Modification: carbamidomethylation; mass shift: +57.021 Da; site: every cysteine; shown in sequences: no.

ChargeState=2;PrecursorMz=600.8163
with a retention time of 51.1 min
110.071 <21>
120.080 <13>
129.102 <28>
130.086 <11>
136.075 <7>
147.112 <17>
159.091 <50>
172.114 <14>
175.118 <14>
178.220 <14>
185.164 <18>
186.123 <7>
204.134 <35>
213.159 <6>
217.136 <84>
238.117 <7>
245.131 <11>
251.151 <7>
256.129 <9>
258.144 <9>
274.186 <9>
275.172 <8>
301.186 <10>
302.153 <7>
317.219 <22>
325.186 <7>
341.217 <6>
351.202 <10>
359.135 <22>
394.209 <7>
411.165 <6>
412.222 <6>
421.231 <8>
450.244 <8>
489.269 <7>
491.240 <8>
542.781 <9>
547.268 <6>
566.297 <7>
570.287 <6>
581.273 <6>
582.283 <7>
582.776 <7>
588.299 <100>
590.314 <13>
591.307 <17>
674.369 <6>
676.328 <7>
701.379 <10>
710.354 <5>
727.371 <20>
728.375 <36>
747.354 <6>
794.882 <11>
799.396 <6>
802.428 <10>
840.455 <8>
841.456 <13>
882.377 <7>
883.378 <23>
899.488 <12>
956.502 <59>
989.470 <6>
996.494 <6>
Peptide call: MIGPTIPTDQK
Posterior probability: 99%
Modified residues: none
Matched intensity: 42%
Backbone bonds with an ion: 8 of 10
From protein: Mitochondrial nucleoid-associated protein 1 (MTNAP1, Q9BSJ5)
Location: 30-40
Taxon: Homo sapiens
Precursor neutral mass: 1199.618 Da
Peaks accounted for:
| m/z | ion |
|---|---|
| 588.299 | y5 |
| 217.136 | a2 |
| 956.502 | y9 |
| 129.102 | y1-18 |
| 147.112 | y1 |
| 899.488 | y8 |
| 245.131 | b2 |
| 130.086 | y1-17 |
| 802.428 | y7 |
| 701.379 | y6 |
| 256.129 | int GPT |
| 258.144 | y2-17 |
| 450.244 | y8^2+ |
| 491.240 | y4 |
| 275.172 | y2 |
| 302.153 | b3 |
| 238.117 | int GPT-18 |
| 570.287 | y5-18 |

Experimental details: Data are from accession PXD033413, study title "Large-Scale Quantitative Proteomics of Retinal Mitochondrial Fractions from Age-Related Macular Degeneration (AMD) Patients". Sampled organism(s): Homo sapiens. Recorded for this sample: material: retinal pigment epithelium, organelle-enriched fraction; clinical group: early AMD (Minnesota Grading System stage 2). The proteins were cleaved with trypsin. The instrument was Orbitrap Fusion Lumos.